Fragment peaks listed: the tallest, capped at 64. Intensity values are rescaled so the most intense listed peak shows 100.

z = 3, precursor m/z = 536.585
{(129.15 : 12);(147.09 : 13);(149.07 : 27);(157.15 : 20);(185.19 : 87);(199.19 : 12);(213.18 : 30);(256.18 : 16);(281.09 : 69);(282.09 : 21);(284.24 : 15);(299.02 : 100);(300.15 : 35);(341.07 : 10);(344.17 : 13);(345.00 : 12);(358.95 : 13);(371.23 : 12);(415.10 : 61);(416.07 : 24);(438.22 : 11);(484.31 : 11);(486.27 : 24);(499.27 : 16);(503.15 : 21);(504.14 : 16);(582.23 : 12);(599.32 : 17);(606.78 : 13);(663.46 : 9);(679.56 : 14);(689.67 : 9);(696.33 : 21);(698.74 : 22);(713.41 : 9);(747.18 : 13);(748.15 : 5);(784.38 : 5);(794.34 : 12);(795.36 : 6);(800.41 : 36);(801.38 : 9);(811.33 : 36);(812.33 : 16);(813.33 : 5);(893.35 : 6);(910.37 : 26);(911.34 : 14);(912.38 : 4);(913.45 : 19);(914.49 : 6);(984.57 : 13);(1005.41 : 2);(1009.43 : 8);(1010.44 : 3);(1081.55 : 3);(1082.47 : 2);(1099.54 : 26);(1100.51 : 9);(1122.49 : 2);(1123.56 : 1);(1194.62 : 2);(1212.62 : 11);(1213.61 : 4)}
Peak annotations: y1 +K (147.09); y4 +GMC (438.22); y6 +GS (582.23); y7 +N (696.33); y8 +D (811.33); y9 +V (910.37); y10 +V (1009.43); y11 +L (1122.49); y14++ +IAA (689.67); y15++ +D (747.18); b3 +DDI (344.17); b4 +A (415.10); b5 +A (486.27); b6 +L (599.32); y1-H2O (129.15); y8-NH3 (794.34); y9-NH3 (893.35); b4 isotope (416.07); y8-NH3 isotope (795.36); y8 isotope (812.33); y9 isotope (911.34); y10 isotope (1010.44); y11 isotope (1123.56)
ID: DDIAALVVDNGSGMCK (prob. 0.99)
Modified residues: none; Chemical formula: C65H110N18O25S2; Intensity explained: 32%; Cleavages seen: 12 of 15; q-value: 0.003; Source protein: Actin, cytoplasmic 1 (Actb, P60710); Species: Mus musculus; Precursor neutral mass: 1606.733 Da

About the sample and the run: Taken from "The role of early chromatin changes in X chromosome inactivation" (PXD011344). The sample analysed here came from Mus musculus. Sample details: strain: TX1072 female embryonic stem cell line or derived clone; material: embryonic stem cell nuclear extract; extract: anti-FLAG immunoprecipitation, on-bead digest. The protease used was trypsin. Tandem mass spectra were obtained on Orbitrap Fusion by means of HCD fragmentation. Expect fragment mass errors of up to 0.5 m/z.